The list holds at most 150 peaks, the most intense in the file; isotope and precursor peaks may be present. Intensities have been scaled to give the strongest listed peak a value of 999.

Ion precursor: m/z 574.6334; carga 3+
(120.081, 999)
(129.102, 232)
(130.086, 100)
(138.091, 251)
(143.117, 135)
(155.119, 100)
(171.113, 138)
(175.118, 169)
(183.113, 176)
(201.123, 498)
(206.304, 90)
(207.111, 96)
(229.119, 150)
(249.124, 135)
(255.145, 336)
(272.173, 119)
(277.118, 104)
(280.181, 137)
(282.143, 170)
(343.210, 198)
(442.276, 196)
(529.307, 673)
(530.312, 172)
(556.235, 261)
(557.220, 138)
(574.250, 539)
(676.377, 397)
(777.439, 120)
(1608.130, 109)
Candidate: EVAVGVFENTFSVAPR (prob. 99%)
Precursor mass error: -0.0 ppm
Backbone bonds with an ion: 8 of 15
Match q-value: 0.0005
Source protein: Glycosyl hydrolase, putative (AFUA_2G00680, Q4WIT8)
Residues: 68-83
Precursor neutral mass: 1720.878 Da
What each peak is:
120.081: Imm-F
143.117: VA-CO internal
171.113: VA internal
175.118: y1
201.123: a2
229.119: b2
249.124: TF internal
255.145: y2-NH3
272.173: y2
277.118: FE internal
282.143: b3-H2O
343.210: y3
442.276: y4
529.307: y5
530.312: y5 isotope
676.377: y6
777.439: y7

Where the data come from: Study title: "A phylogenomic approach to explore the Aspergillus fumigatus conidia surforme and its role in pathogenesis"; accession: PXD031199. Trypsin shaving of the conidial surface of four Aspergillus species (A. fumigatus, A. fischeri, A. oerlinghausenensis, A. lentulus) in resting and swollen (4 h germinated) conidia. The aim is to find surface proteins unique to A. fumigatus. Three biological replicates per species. Sample conditions: material: conidial surface peptides (trypsin shaving); medium: potato dextrose agar. The protein sample was treated with trypsin for digestion. MS used: Q Exactive HF.